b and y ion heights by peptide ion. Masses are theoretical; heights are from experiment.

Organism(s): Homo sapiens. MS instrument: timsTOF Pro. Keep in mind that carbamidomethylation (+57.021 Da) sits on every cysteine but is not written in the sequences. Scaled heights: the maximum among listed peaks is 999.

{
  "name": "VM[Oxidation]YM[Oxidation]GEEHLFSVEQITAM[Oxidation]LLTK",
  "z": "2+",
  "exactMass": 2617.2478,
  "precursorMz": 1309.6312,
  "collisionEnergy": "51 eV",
  "data": [[361.2445, 999, "y3"], [474.3286, 180, "y4"], [692.4011, 180, "y6"], [743.2739, 246, "b6"], [793.4488, 393, "y7"], [906.5329, 573, "y8"], [1034.5914, 164, "y9"], [1349.7345, 360, "y12"]]
}

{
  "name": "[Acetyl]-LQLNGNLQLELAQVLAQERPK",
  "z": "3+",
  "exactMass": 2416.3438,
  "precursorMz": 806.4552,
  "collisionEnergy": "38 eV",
  "data": [[284.1605, 325, "b2"], [364.7061, 174, "y6(2+)"], [397.2445, 424, "b3"], [400.2667, 236, "y3"], [421.2481, 523, "y7(2+)"], [511.2875, 297, "b4"], [529.3093, 519, "y4"], [568.3090, 316, "b5"], [570.3302, 306, "y10(2+)"], [626.8723, 349, "y11(2+)"], [657.3679, 420, "y5"], [682.3519, 141, "b6"], [691.3936, 292, "y12(2+)"], [728.4050, 306, "y6"], [747.9355, 396, "y13(2+)"], [795.4359, 631, "b7"], [841.4890, 547, "y7"], [868.5069, 311, "y15(2+)"], [923.4945, 240, "b8"], [925.5283, 61, "y16(2+)"], [940.5574, 372, "y8"], [954.0391, 712, "y17(2+)"], [1011.0605, 217, "y18(2+)"], [1036.5786, 94, "b9"], [1067.6025, 999, "y19(2+)"], [1068.6160, 311, "y9"], [1131.6318, 203, "y20(2+)"], [1139.6531, 61, "y10"], [1252.7372, 514, "y11"], [1494.8639, 94, "y13"]]
}

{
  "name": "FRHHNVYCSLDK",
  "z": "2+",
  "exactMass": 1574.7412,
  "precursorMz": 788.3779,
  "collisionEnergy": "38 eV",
  "data": [[262.1397, 729, "y2"], [304.1768, 482, "b2"], [375.2238, 999, "y3"], [462.2558, 423, "y4"], [578.2946, 764, "b4"], [622.2865, 400, "y5"], [692.3375, 517, "b5"], [785.3498, 599, "y6"], [791.4059, 129, "b6"], [884.4182, 858, "y7"], [954.4693, 517, "b7"], [998.4612, 141, "y8"], [1201.5320, 118, "b9"], [1272.5790, 482, "y10"], [1314.6161, 576, "b10"]]
}

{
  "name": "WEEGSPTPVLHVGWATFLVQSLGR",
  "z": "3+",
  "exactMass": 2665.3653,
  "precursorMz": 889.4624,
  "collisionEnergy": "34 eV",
  "data": [[316.1292, 489, "b2"], [432.2565, 413, "y4"], [445.1718, 988, "b3"], [502.1932, 500, "b4"], [560.3151, 402, "y5"], [589.2253, 597, "b5"], [659.3835, 239, "y6"], [785.9281, 434, "y14(2+)"], [788.3832, 652, "b14(2+)"], [919.5359, 456, "y8"], [940.5307, 510, "y17(2+)"], [991.0546, 554, "y18(2+)"], [1020.5837, 119, "y9"], [1039.5809, 434, "y19(2+)"], [1054.0360, 684, "b19(2+)"], [1083.0969, 652, "y20(2+)"], [1091.6207, 271, "y10"], [1111.6077, 597, "y21(2+)"], [1118.0653, 999, "b20(2+)"], [1176.1289, 109, "y22(2+)"], [1240.6503, 228, "y23(2+)"], [1277.7001, 271, "y11"]]
}

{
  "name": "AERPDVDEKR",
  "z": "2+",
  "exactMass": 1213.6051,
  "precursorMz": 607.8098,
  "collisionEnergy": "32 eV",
  "data": [[303.2139, 999, "y2"], [432.2565, 749, "y3"], [547.2834, 431, "y4"], [569.2678, 801, "b5"], [646.3519, 431, "y5"], [783.3632, 405, "b7"], [858.4316, 181, "y7"], [912.4058, 95, "b8"], [1040.5007, 301, "b9"]]
}

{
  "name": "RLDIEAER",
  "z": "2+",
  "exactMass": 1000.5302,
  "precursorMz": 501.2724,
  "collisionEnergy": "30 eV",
  "data": [[304.1616, 490, "y2"], [375.1987, 732, "y3"], [385.2194, 700, "b3"], [498.3035, 172, "b4"], [504.2412, 305, "y4"], [617.3253, 516, "y5"], [627.3461, 999, "b5"], [698.3832, 897, "b6"], [732.3522, 560, "y6"], [827.4258, 76, "b7"], [845.4363, 299, "y7"]]
}

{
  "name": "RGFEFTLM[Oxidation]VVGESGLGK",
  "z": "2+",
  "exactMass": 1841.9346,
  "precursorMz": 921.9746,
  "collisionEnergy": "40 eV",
  "data": [[317.2183, 932, "y3"], [374.2398, 626, "y4"], [461.2718, 813, "y5"], [490.2408, 773, "b4"], [637.3093, 706, "b5"], [647.3359, 306, "y7"], [746.4043, 706, "y8"], [845.4727, 999, "y9"], [851.4410, 280, "b7"], [1097.5448, 346, "b9"], [1382.6772, 639, "b12"]]
}